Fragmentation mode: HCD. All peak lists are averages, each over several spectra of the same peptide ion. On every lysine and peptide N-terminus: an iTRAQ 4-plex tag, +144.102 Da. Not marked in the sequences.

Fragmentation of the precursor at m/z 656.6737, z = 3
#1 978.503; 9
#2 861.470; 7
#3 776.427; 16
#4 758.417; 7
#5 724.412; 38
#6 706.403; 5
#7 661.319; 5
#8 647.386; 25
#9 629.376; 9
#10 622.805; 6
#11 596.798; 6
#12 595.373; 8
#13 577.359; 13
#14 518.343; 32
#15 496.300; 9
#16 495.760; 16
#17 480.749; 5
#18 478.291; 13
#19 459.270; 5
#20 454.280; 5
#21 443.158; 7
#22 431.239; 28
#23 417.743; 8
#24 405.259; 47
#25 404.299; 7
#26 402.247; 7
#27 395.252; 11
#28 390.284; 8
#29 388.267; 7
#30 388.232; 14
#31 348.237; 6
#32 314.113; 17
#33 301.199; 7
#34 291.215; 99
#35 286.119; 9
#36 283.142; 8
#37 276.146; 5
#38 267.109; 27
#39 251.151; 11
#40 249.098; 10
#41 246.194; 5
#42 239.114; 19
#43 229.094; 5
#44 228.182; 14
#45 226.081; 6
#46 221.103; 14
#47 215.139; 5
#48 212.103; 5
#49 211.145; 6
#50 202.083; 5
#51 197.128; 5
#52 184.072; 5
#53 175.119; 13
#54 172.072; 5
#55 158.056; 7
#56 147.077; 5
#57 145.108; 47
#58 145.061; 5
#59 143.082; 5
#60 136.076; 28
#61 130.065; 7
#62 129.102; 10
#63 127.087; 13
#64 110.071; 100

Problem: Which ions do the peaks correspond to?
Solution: imm(H) at 110.071, intact tag at 145.108, int(HT-H2O) at 221.103, int(HT) at 239.114, int(EH-H2O) at 249.098, int(EH) at 267.109, y1 at 291.215, y2-NH3 at 388.232, b2 at 395.252, y2 at 405.259, b6 2+ at 431.239, b3-H2O at 478.291, y6-H2O 2+ at 480.749, b7 2+ at 495.760, b3 at 496.300, y3 at 518.343, b4-H2O at 577.359, b4 at 595.373, b8 2+ at 596.798, y8 2+ at 622.805, y4-H2O at 629.376, y4 at 647.386, b9 2+ at 661.319, b5-H2O at 706.403, b5 at 724.412, y5-H2O at 758.417, y5 at 776.427, b6 at 861.470, y6 at 978.503

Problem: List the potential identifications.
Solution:
* IHTVEHEW(+15.99)EELNK 0.99

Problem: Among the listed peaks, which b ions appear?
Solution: b2, b3, b4, b5, b6, b7, b8 and b9.

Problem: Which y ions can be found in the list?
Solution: y1, y2, y3, y4, y5, y6 and y8.

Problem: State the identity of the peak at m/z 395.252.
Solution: The peak at m/z 395.252 is assigned to b2, which represents the first 2 residues (IH), charge 1+.